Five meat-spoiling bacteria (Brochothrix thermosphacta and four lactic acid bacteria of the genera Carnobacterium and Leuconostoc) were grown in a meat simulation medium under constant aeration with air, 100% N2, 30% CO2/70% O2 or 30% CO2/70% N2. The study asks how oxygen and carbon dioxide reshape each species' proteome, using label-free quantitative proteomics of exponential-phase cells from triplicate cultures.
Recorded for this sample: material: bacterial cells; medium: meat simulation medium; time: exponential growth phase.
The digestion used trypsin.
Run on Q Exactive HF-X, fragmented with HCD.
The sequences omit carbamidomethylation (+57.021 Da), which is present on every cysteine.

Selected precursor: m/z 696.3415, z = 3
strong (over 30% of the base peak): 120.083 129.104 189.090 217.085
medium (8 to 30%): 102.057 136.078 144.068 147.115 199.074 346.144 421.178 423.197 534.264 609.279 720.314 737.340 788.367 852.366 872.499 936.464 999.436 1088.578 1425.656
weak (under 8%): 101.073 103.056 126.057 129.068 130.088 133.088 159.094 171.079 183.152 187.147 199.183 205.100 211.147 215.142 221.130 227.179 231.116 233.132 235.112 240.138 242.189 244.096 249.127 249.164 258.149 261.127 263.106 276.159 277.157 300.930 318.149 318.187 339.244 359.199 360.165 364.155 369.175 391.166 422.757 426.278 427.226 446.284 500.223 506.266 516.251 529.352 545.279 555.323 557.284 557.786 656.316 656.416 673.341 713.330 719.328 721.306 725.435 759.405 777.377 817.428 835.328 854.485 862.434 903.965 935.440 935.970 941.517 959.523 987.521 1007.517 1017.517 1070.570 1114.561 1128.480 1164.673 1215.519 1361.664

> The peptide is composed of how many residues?
Number of residues: 17.

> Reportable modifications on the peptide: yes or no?
Yes. The peptide carries the following: oxidation on M15.

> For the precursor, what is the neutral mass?
Evaluating 3 × (m/z − 1.00728) gives 2086.003 Da.

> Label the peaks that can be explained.
m/z 147.115: y1 +K
m/z 276.159: y2 +E
m/z 423.197: y3 +M[Oxidation]
m/z 609.279: y4 +W
m/z 737.340: y5 +Q
m/z 369.175: y5^2
m/z 852.366: y6 +D
m/z 999.436: y7 +F
m/z 500.223: y7^2
m/z 1128.480: y8 +E
m/z 1215.519: y9 +S
m/z 1425.656: y11 +PI
m/z 713.330: y11^2
m/z 777.377: y12^2 +K
m/z 862.434: y14^2 +GL
m/z 935.970: y15^2 +F
m/z 217.085: b2 +DT
m/z 364.155: b3 +F
m/z 421.178: b4 +G
m/z 534.264: b5 +L
m/z 872.499: b8 +KPI
m/z 1088.578: b10 +SE
m/z 129.104: y1-H2O
m/z 130.088: y1-NH3
m/z 258.149: y2-H2O
m/z 359.199: y3-CH4SO
m/z 545.279: y4-CH4SO
m/z 673.341: y5-CH4SO
m/z 719.328: y5-H2O
m/z 720.314: y5-NH3
m/z 360.165: y5-H2O^2
m/z 788.367: y6-CH4SO
m/z 935.440: y7-CH4SO
m/z 1361.664: y11-CH4SO
m/z 903.965: y15-CH4SO^2
m/z 199.074: b2-H2O
m/z 346.144: b3-H2O
m/z 516.251: b5-H2O
m/z 854.485: b8-H2O
m/z 941.517: b9-H2O
m/z 1070.570: b10-H2O
m/z 189.090: a2
m/z 506.266: a5
m/z 183.152: int PI-CO
m/z 205.100: int FG
m/z 211.147: int PI
m/z 221.130: int TF-CO
m/z 231.116: int TF-H2O
m/z 235.112: int FD-CO
m/z 242.189: int LK
m/z 244.096: int DQ
m/z 249.127: int TF
m/z 263.106: int FD
m/z 318.187: int FGL
m/z 339.244: int LKP
m/z 391.166: int FDQ
m/z 426.278: int KPIS
m/z 427.226: int PISE
m/z 446.284: int FGLK
m/z 101.073: immonium Q
m/z 102.057: immonium E
m/z 120.083: immonium F
m/z 159.094: immonium W
m/z 936.464: y15^2+i

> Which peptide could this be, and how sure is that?
DTFGLKPISEFDQWM[Oxidation]EK
Chance of being right: 99%

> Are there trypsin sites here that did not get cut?
No, none.